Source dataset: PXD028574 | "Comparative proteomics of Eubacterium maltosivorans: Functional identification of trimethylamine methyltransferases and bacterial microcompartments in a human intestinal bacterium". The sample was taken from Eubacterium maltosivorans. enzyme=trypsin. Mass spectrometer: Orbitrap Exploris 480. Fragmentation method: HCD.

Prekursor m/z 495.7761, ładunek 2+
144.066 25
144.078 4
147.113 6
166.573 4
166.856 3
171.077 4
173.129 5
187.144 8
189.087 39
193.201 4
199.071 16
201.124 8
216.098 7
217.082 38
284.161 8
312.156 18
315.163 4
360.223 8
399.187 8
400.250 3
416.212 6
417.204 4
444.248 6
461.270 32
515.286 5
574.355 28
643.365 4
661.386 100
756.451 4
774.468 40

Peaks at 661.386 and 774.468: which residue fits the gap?
Here the gap is 113.082, a match for leucine or isoleucine (L/I) with its residue mass of 113.084.

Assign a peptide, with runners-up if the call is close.
DTLSITNVK [99%]

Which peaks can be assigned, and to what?
147.113 → y1+
173.129 → internal LS-CO
189.087 → a2+
199.071 → b2-H2O+
201.124 → internal LS
216.098 → internal TN
217.082 → b2+
312.156 → b3-H2O+
315.163 → internal TNV
360.223 → y3+
399.187 → b4-H2O+
416.212 → internal SITN
444.248 → y4-NH3+
461.270 → y4+
574.355 → y5+
661.386 → y6+
756.451 → y7-H2O+
774.468 → y7+

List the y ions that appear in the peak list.
y1, y3, y4, y5, y6 and y7.

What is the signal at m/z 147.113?
The peak at m/z 147.113 is the ion y1+, which here means the last residue (K), charge 1+.

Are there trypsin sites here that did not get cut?
None present.

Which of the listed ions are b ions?
b2.